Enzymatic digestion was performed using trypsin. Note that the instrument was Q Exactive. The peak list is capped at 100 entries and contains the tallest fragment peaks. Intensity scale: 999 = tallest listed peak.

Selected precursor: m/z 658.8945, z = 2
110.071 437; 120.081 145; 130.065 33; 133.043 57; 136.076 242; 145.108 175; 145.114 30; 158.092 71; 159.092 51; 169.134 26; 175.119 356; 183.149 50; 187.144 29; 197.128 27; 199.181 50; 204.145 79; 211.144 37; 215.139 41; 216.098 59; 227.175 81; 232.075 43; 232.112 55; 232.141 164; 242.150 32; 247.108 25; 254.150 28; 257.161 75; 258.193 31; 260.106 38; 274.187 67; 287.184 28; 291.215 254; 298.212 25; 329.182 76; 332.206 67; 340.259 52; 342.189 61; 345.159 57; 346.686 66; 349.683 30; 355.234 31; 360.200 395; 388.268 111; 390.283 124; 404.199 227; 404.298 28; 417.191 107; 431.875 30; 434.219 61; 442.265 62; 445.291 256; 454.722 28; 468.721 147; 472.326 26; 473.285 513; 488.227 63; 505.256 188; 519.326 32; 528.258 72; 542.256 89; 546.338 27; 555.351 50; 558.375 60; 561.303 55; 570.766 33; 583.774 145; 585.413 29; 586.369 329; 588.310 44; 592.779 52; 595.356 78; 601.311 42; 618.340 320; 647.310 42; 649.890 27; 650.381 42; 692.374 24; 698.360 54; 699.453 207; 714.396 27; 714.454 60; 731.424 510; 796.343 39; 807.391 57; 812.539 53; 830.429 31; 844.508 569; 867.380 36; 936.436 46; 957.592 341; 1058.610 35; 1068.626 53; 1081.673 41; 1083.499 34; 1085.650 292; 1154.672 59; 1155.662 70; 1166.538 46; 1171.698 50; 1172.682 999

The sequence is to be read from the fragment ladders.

A precursor at m/z 658.8945 with charge 2+ means a neutral mass of 1315.774 Da.

y ions, from the C-terminus, starting at water plus a proton (19.018):
y1 175.119: +156.101 = R
y2 274.187: +99.068 = V
y3 434.219: +160.032 = C(+57.02)
y4 505.256: +71.037 = A
y5 618.340: +113.084 = L/I
y6 731.424: +113.084 = L/I
y7 844.508: +113.084 = L/I
y8 957.592: +113.084 = L/I
y9 1085.650: +128.058 = Q
Subtracting the last y ion from MH+: 231.13 = S with the terminal +144.10

b series, N-terminal residue first, counted from a proton (1.007):
b1 232.141: +231.134 = S with the terminal +144.10
b2 360.200: +128.059 = Q
b3 473.285: +113.085 = L/I
b4 586.369: +113.084 = L/I
b5 699.453: +113.084 = L/I
b6 812.539: +113.086 = L/I

Match = [+144.1021]-SQLLLLAC[+57.0215]VR, mass (calc.) = 1315.777 Da. The steps do not tell L from I, so the letters chosen there are not shown by the ladders.

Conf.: 99%
Assignments: 133.043 [Imm-C(cam)] | 145.108 [whole tag] | 158.092 [y1-NH3] | 175.119 [y1] | 199.181 [internal LL-CO] | 204.145 [a1] | 227.175 [internal LL] | 232.075 [internal AC[+57.0215]] | 232.112 [internal C[+57.0215]V-CO] | 232.141 [b1] | 242.150 [internal QL] | 257.161 [y2-NH3] | 260.106 [internal C[+57.0215]V] | 274.187 [y2] | 298.212 [internal LLA] | 332.206 [a2] | 340.259 [internal LLL] | 342.189 [b2-H2O] | 345.159 [internal LAC[+57.0215]] | 355.234 [internal QLL] | 360.200 [b2] | 417.191 [y3-NH3] | 434.219 [y3] | 445.291 [a3] | 473.285 [b3] | 488.227 [y4-NH3] | 505.256 [y4] | 558.375 [a4] | 586.369 [b4] | 601.311 [y5-NH3] | 618.340 [y5] | 649.890 [parent-H2O^2] | 650.381 [parent-NH3^2] | 699.453 [b5] | 714.396 [y6-NH3] | 731.424 [y6] | 812.539 [b6] | 844.508 [y7] | 957.592 [y8] | 1068.626 [y9-NH3] | 1085.650 [y9]